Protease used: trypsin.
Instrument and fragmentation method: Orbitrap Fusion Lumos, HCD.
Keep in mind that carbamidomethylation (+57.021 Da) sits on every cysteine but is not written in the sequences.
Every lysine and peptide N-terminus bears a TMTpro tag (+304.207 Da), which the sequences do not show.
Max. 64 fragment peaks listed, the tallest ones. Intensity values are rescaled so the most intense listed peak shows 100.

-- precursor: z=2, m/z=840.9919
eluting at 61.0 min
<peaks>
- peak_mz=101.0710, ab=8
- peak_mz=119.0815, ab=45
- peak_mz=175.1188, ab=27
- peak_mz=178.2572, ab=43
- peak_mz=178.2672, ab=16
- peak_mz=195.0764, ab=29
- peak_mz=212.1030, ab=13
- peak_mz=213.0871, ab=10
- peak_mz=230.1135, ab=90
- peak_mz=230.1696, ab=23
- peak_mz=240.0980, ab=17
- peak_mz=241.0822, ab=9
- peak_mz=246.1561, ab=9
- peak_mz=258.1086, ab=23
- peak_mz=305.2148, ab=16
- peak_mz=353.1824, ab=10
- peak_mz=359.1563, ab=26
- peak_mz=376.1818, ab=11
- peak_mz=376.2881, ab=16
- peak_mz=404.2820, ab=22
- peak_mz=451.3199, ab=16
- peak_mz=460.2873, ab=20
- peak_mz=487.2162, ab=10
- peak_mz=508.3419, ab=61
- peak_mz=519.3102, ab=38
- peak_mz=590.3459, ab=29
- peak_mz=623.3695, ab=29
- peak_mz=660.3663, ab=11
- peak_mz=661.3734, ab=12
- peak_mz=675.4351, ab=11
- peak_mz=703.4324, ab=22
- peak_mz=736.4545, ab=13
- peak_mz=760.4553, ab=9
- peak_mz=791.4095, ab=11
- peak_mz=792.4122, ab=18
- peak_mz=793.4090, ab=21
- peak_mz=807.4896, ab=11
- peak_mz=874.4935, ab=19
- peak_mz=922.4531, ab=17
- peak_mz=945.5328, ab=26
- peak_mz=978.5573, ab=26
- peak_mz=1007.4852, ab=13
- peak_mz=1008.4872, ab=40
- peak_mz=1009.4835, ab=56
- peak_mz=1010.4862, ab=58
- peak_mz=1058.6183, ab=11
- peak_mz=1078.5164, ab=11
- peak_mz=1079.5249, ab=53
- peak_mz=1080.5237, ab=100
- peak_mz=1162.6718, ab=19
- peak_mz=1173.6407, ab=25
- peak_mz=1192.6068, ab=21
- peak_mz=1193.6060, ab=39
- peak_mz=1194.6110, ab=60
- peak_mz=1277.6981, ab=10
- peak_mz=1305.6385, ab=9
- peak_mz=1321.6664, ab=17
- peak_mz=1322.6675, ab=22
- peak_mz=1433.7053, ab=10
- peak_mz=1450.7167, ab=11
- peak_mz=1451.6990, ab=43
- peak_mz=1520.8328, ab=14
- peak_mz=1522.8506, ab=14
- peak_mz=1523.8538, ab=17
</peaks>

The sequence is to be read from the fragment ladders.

Precursor (2+) at m/z 840.9919: neutral mass 1679.969 Da.

y series | from C-terminus | start H2O + H+ (19.018):
y1 451.3199: +432.3021 = K(+304.21)
y2 508.3419: +57.0220 = G
y3 623.3695: +115.0276 = D
y4 736.4545: +113.0850 = L/I
y5 807.4896: +71.0351 = A
y7 978.5573: +171.0677 = possibly G + N
y9 1162.6718: +184.1145 = possibly A + L/I
y10 1277.6981: +115.0263 = D
The last y ion falls 403.28 short of MH+, which corresponds to V with the terminal +304.21

Here is the b series, read from the N-terminus and starting from a proton (1.007):
b1 404.2820: +403.2747 = V with the terminal +304.21
b2 519.3102: +115.0282 = D
b3 590.3459: +71.0357 = A
b4 703.4324: +113.0865 = L/I
b5 760.4553: +57.0229 = G
b6 874.4935: +114.0382 = N
b7 945.5328: +71.0393 = A
b8 1058.6183: +113.0855 = L/I
b9 1173.6407: +115.0224 = D
The last b ion falls 489.33 short of MH+ minus water, which corresponds to possibly G + K(+304.21)

matched_peptide = VDALGNAIDGK; calculated_mass = 1679.970 Da. The mass differences alone cannot distinguish L from I.

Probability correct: 99%
Peak identities: intact tag 305.2148, a1 376.2881, b1 404.2820, y1 451.3199, y2 508.3419, b2 519.3102, b3 590.3459, y3 623.3695, a4 675.4351, b4 703.4324, y4 736.4545, b5 760.4553, y5 807.4896, b6 874.4935, b7 945.5328, y7 978.5573, b8 1058.6183, y9 1162.6718, b9 1173.6407, y10 1277.6981